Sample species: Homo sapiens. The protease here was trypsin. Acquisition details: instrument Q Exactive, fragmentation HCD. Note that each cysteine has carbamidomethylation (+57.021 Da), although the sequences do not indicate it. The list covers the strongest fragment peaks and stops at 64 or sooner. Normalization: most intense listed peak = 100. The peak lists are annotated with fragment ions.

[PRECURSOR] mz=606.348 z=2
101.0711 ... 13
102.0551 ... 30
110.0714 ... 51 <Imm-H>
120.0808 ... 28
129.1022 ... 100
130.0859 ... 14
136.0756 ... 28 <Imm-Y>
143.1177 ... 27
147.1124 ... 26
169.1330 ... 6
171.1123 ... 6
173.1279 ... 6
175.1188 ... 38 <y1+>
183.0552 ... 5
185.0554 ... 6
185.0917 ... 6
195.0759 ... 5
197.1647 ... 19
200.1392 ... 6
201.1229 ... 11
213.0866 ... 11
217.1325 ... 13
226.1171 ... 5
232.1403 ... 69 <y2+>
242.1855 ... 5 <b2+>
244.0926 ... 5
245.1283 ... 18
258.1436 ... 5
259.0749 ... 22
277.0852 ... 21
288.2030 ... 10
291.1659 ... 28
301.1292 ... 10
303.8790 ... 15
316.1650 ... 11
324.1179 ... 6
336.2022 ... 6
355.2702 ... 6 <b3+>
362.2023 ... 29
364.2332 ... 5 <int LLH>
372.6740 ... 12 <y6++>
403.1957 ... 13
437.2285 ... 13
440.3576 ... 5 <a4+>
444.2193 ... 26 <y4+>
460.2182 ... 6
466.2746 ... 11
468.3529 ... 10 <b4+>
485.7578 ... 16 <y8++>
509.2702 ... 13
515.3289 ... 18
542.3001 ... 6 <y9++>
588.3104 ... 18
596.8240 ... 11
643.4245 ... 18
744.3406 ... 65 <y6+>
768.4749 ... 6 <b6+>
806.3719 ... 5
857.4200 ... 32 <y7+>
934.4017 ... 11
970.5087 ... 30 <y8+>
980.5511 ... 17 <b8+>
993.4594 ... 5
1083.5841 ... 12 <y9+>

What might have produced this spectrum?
{"KLLLHYPDGR": "near certain"}

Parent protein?
Isoform 2 of Sarcalumenin (SRL, Q86TD4-1), residues 65 to 74.

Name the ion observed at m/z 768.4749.
The ion observed at m/z 768.4749 is b6+. It represents the first 6 residues (KLLLHY), charge 1+.

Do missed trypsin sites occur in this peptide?
1, on the C-terminal side of K1.

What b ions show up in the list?
b2, b3, b4, b6 and b8.